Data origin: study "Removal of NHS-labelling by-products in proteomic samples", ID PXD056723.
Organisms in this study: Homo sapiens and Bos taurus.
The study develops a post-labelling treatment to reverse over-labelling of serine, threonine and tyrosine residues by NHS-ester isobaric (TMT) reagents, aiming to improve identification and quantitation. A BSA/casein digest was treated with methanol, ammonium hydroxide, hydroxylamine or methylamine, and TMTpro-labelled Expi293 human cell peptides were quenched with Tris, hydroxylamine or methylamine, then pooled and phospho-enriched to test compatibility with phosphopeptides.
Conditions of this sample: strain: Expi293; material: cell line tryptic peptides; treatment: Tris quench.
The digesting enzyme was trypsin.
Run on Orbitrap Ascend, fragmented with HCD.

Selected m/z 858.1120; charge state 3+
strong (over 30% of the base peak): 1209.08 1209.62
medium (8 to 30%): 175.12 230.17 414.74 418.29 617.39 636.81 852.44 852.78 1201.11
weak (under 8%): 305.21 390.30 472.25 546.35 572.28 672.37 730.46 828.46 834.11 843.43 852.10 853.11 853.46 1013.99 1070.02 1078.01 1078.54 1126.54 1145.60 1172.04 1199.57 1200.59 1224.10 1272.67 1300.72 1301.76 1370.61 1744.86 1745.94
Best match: [TMTpro]-IQALQQQADEAEDRAQGLQR (prob. 0.90)
Precursor error: -7.2 ppm | Explained intensity: 40% | Bond coverage: 10 of 19 | Neutral mass: 2571.314 Da
Interpreted peaks:
* 175.12 = y1
* 305.21 = intact tag
* 390.30 = a1
* 414.74 = y7^2+
* 418.29 = b1
* 472.25 = y8^2+
* 546.35 = b2
* 572.28 = y10^2+
* 617.39 = b3
* 636.81 = y11^2+
* 672.37 = y6
* 730.46 = b4
* 828.46 = y7
* 852.10 = parent-H2O^3+
* 852.44 = parent-NH3^3+
* 1013.99 = y18^2+
* 1070.02 = b17-H2O^2+
* 1078.01 = y19^2+
* 1126.54 = y10-NH3
* 1300.72 = b9
* 1370.61 = y12-NH3
* 1744.86 = b13